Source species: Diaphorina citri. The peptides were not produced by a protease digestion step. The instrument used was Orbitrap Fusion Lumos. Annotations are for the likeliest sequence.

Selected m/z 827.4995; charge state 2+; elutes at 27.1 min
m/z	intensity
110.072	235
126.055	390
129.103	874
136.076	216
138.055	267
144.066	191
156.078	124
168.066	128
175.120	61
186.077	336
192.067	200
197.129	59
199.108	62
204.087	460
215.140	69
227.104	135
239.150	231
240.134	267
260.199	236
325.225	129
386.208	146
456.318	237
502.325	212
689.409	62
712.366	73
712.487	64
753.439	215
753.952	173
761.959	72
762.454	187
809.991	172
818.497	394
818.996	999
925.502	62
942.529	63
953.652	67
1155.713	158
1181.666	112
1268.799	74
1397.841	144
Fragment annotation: 260.199 y(2), 456.318 y(4), 953.652 y(9), 1155.713 y(11), 1268.799 y(12), 1397.841 y(13), 386.208 b(3), 942.529 b(8), 761.959 b(14)++, 239.150 b(2)-H2O, 240.134 b(2)-NH3, 925.502 b(8)-NH3, 1181.666 b(11)-NH3, 753.439 b(14)-NH3++, 818.497 prec-H2O++, 818.996 prec-NH3++, 197.129 int(PV), 325.225 int(KPV)
Top candidate: QKELSDLKAGKPVKI
Chance of being right: 0.99
Share of listed intensity explained: 44% | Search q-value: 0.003